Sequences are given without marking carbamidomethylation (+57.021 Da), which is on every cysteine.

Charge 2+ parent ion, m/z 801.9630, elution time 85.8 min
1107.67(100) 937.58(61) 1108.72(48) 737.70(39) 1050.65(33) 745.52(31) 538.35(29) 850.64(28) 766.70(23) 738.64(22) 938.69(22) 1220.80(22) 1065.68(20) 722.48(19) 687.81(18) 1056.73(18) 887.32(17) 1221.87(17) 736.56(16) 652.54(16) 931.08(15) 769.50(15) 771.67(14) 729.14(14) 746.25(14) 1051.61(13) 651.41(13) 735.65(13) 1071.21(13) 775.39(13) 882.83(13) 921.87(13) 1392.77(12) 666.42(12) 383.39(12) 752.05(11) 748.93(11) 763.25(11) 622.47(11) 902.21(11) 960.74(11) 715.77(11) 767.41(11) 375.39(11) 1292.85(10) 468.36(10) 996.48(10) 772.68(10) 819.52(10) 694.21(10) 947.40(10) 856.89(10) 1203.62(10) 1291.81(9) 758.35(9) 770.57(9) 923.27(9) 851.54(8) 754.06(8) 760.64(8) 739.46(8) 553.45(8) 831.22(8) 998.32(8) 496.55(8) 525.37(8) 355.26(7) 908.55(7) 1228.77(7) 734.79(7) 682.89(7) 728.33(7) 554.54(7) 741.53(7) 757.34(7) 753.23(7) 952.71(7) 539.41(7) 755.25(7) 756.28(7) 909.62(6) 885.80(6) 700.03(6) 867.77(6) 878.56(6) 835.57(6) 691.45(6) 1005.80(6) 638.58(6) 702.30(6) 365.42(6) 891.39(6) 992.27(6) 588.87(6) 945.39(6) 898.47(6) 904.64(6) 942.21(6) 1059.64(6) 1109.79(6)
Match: IPTALGLSQALYSLR
Certainty: secure
Runners-up: n/a
Error: -1.6 ppm
Intensity explained: 44%
Cleavages seen: 12 of 14
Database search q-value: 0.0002
Source protein: Leucine-rich repeat-containing protein 23 (LRRC23, A0A8V0ZSZ9)
Protein positions: 170-184
Organism: Gallus gallus
Neutral mass: 1601.911 Da
Order taken from the database: S13-R15
Fragment ions:
375.39	y3
538.35	y4
651.41	y5
722.48	y6
850.64	y7
937.58	y8
1050.65	y9
1107.67	y10
1220.80	y11
1291.81	y12
1392.77	y13
745.52	y14++
383.39	b4
553.45	b6
666.42	b7
952.71	b10
1065.68	b11
1228.77	b12
365.42	b4-H2O
355.26	a4
468.36	a5
525.37	a6
539.41	y4 isotope
851.54	y7 isotope
938.69	y8 isotope
1051.61	y9 isotope
1108.72	y10 isotope
1221.87	y11 isotope

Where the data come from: Sample from Gallus gallus. Experimental condition: material: spermatozoa. Digestion enzyme: trypsin. The instrument in this experiment was LTQ Orbitrap Velos. Low-resolution MS/MS; allow 0.5 m/z on fragment masses.